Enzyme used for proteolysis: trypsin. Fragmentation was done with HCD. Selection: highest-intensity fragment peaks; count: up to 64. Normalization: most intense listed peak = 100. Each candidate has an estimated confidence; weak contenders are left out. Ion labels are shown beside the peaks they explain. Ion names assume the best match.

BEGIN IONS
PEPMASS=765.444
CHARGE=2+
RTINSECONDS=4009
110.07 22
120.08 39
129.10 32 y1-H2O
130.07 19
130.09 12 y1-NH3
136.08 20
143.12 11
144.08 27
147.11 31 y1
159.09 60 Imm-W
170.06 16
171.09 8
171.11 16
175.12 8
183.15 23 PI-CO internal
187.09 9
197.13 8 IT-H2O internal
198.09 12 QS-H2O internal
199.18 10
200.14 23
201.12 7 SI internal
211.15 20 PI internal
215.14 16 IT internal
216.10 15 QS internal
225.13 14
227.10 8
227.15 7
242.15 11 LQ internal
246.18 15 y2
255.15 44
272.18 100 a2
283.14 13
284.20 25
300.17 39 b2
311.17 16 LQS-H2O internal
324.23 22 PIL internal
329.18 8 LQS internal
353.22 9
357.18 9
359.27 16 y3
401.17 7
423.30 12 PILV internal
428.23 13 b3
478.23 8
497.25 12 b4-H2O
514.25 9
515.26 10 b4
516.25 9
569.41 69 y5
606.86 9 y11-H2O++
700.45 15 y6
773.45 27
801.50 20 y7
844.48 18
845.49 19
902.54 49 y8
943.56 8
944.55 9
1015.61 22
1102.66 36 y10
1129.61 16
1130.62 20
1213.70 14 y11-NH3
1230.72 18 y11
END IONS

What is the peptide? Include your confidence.
1. WLQSITTMPILVK, firm, 99%